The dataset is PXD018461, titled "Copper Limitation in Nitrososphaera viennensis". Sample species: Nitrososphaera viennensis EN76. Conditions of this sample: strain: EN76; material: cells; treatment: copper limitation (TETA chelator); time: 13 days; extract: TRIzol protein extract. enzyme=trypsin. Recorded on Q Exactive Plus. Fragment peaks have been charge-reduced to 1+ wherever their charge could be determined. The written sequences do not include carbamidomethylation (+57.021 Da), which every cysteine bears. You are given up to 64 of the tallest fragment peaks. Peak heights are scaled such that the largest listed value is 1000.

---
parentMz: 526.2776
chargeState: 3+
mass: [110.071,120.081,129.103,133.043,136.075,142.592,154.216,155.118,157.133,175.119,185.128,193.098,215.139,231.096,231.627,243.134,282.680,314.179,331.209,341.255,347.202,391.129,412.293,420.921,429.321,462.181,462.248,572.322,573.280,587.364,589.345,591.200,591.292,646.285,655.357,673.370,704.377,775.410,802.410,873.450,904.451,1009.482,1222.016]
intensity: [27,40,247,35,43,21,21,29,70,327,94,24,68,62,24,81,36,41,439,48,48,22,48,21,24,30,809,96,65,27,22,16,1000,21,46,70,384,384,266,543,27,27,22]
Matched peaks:
y1 +R	175.119
y3 +GV	331.209
y4 +M	462.248
y4^2+	231.627
y5 +E	591.292
y6 +L	704.377
y7 +A	775.410
y8 +E	904.451
b3 +KVL	341.255
b4 +A	412.293
b5 +C	572.322
b6 +T	673.370
b7 +E	802.410
b8 +A	873.450
y3-NH3	314.179
y5-H2O	573.280
b6-H2O	655.357
int(LA-CO)	157.133
int(LA)	185.128
int(LE-CO)	215.139
int(TE)	231.096
int(LE)	243.134
int(CTE)	391.129
Imm-C(cam)	133.043
Peptide: KVLACTEALEMGVR, 0.99
Monoisotopic mass: 1575.8113 Da
Mass error: -0.2 ppm
Explained intensity: 87%
Source protein: Putative [LysW]-aminoadipate/[LysW]-glutamate kinase (argB, A0A060HQX8)
Residues: 226-239